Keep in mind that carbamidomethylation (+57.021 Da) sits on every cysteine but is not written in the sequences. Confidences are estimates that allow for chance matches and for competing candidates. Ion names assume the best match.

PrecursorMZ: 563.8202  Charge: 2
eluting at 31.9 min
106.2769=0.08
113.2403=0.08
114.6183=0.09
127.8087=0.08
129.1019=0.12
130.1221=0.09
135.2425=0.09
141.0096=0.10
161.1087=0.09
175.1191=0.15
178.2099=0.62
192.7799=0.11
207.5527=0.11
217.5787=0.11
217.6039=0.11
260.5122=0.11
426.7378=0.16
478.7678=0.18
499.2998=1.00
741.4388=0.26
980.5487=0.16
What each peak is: 175.1191 is y1 +R, 499.2998 is y4 +PVQ, 741.4388 is y5 +K[GG], 478.7678 is y7++ +SQ, 426.7378 is y6-NH3++
Rank 1: LGSQK[GG]PVQR
Conf.: 0.99
Mods: a diglycine remnant of ubiquitin on K5; Chemical formula: C47H83N17O15; Error: +0.3 ppm; Intensity explained: 45%; Bond coverage: 4 of 8; Protein's organism: Homo sapiens; Observed mass: 1125.626 Da; Residues whose order the peaks leave open: L1-G2, S3-Q4, P6-Q8

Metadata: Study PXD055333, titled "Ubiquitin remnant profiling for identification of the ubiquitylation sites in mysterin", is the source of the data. Species sampled: Homo sapiens. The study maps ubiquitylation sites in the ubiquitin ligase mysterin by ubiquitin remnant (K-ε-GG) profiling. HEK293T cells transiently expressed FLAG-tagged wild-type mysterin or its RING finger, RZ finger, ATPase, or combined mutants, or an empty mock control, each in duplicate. Experimental condition: strain: HEK293T; material: cells; genotype: mysterin RING finger mutant (H4014N) overexpression; extract: K-ε-GG ubiquitin remnant peptide enrichment. The proteins had been digested by trypsin. Instrument: Orbitrap Fusion Lumos (fragmentation by HCD).